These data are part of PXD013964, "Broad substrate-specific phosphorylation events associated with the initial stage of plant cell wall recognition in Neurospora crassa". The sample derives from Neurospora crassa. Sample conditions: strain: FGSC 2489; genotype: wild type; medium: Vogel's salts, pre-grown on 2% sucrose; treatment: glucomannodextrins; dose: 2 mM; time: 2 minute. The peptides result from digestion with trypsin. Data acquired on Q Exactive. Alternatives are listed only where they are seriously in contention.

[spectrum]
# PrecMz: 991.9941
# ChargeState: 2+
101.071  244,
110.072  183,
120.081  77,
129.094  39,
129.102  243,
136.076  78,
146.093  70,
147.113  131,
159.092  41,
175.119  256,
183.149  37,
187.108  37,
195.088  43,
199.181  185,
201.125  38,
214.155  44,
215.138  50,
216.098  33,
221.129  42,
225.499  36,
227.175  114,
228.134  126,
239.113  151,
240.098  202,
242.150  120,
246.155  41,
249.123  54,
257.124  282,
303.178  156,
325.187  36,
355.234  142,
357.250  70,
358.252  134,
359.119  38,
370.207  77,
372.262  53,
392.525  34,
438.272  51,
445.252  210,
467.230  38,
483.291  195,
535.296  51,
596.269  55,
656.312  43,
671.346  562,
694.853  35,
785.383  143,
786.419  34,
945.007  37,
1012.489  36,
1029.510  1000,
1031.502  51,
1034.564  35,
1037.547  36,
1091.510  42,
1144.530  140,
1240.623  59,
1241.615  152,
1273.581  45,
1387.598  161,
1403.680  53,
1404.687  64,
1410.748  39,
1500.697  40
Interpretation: IIQQLNEDPFNPEAQAR
Certainty: 99%
Error: -6.1 ppm
Share of listed intensity explained: 58%
Bonds covered: 11 of 16
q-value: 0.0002
Protein: DNA damage-inducible protein 1 (ddi-1, Q7S906)
Protein's organism: Neurospora crassa
Measured neutral mass: 1981.974 Da
Order not shown by the fragments: L5-N6, P9-F10, P12-E13, A14-Q15
Fragment assignments: 175.119 [y1], 246.155 [y2], 445.252 [y4], 671.346 [y6], 785.383 [y7], 1029.510 [y9], 1144.530 [y10], 1273.581 [y11], 1500.697 [y13], 227.175 [b2], 355.234 [b3], 483.291 [b4], 1012.489 [y9-NH3], 199.181 [a2], 214.155 [int(IQ-CO)], 228.134 [int(LN)], 242.150 [int(IQ)], 257.124 [int(QQ)], 359.119 [int(NED)], 370.207 [int(IQQ)], 101.071 [imm. Q], 120.081 [imm. F]